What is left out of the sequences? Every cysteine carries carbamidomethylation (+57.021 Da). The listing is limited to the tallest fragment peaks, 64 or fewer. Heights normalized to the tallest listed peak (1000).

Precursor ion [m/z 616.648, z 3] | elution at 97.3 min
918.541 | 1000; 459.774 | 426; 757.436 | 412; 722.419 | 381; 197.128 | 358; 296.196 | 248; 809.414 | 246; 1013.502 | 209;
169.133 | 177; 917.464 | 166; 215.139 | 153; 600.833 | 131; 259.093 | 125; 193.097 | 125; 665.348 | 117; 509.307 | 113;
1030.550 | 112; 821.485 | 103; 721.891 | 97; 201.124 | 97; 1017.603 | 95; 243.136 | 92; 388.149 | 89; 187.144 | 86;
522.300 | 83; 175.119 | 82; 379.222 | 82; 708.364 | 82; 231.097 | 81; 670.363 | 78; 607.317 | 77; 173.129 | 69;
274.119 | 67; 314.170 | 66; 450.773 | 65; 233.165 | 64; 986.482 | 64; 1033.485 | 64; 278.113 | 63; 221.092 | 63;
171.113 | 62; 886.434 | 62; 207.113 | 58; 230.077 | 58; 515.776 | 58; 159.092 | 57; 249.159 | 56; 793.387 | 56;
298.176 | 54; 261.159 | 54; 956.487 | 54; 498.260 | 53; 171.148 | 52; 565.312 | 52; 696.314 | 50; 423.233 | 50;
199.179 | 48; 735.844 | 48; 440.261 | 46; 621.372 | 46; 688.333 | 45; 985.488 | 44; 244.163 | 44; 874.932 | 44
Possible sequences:
- EEFLEAVLCPPRYPK, confident
Modified residues: only the fixed ones; Chemical formula: C85H130N20O24S; Monoisotopic mass: 1846.9288 Da; Share of listed intensity explained: 22%; Bonds covered: 9 of 14; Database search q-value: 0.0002; Neutral mass: 1846.922 Da; Specificity: one end was not made by the enzyme; Residues the ladder does not order: P10-Y13, P14-K15
Assigned peaks:
918.541 | 1000 [none]; 459.774 | 426 [none]; 757.436 | 412 [y6]; 722.419 | 381 [none]; 197.128 | 358 [none]; 296.196 | 248 [none]; 809.414 | 246 [none]; 1013.502 | 209 [none];
169.133 | 177 [none]; 917.464 | 166 [y7]; 215.139 | 153 [none]; 600.833 | 131 [y10 2+]; 259.093 | 125 [b2]; 193.097 | 125 [none]; 665.348 | 117 [y11 2+]; 509.307 | 113 [none];
1030.550 | 112 [y8]; 821.485 | 103 [none]; 721.891 | 97 [y12 2+]; 201.124 | 97 [none]; 1017.603 | 95 [none]; 243.136 | 92 [none]; 388.149 | 89 [b3-H2O]; 187.144 | 86 [none];
522.300 | 83 [none]; 175.119 | 82 [none]; 379.222 | 82 [y6 2+]; 708.364 | 82 [none]; 231.097 | 81 [a2]; 670.363 | 78 [none]; 607.317 | 77 [none]; 173.129 | 69 [none];
274.119 | 67 [none]; 314.170 | 66 [internal-LEA]; 450.773 | 65 [none]; 233.165 | 64 [none]; 986.482 | 64 [none]; 1033.485 | 64 [none]; 278.113 | 63 [none]; 221.092 | 63 [none];
171.113 | 62 [none]; 886.434 | 62 [none]; 207.113 | 58 [none]; 230.077 | 58 [none]; 515.776 | 58 [y8 2+]; 159.092 | 57 [none]; 249.159 | 56 [none]; 793.387 | 56 [none];
298.176 | 54 [none]; 261.159 | 54 [none]; 956.487 | 54 [none]; 498.260 | 53 [none]; 171.148 | 52 [none]; 565.312 | 52 [y9 2+]; 696.314 | 50 [none]; 423.233 | 50 [none];
199.179 | 48 [none]; 735.844 | 48 [none]; 440.261 | 46 [none]; 621.372 | 46 [none]; 688.333 | 45 [none]; 985.488 | 44 [none]; 244.163 | 44 [y2]; 874.932 | 44 [none]

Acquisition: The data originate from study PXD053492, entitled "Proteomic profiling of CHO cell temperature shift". Taxonomy: Cricetulus griseus. Proteolysis was carried out with trypsin. The instrument in this experiment was Orbitrap Eclipse; ions were fragmented by HCD.